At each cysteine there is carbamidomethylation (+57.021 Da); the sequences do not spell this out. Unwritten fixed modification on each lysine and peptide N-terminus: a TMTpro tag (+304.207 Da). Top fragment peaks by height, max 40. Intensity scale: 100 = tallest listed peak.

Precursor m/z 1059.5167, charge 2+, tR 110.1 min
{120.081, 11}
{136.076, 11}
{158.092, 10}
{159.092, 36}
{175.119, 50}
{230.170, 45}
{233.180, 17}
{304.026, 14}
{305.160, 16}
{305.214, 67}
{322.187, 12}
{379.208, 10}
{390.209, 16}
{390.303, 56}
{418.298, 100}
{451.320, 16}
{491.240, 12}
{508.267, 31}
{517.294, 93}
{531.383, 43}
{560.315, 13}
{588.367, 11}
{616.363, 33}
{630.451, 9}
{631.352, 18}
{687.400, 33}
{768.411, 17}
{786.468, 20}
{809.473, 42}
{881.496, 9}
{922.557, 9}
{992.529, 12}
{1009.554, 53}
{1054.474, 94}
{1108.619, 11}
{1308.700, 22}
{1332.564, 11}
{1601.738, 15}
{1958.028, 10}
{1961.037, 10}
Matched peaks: 175.119 (y1 +R), 322.187 (y2 +F), 508.267 (y3 +W), 1054.474 (y8), 1332.564 (y10 +YD), 1601.738 (y13 +VAV), 517.294 (b2 +PD), 616.363 (b3 +V), 687.400 (b4 +A), 786.468 (b5 +V), 158.092 (y1-17), 305.160 (y2-17), 491.240 (y3-17), 588.367 (a3), 120.081 (immonium F), 136.076 (immonium Y), 159.092 (immonium W), 305.214 (tag ion)
Peptide: PDVAVYDGSWSEWFR
Probability correct: 0.99
PTMs: only the fixed ones
Molecular formula: C93[13C]7H137N21[15N]2O28
Calculated mass: 2117.0179 Da
Precursor error: +0.4 ppm
Share of listed intensity explained: 51%
Bonds covered: 8 of 14
From protein: Thiosulfate sulfurtransferase (Tst, P24329)
Residues: 267-281
Measured neutral mass: 2117.019 Da

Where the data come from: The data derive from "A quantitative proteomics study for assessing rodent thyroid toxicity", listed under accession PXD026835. This one is from Rattus norvegicus. The sample: strain: Wistar (RjHan:WI), male; material: liver; fraction: 1. The protease used was trypsin. Instrument = Q Exactive HF; fragmentation = HCD.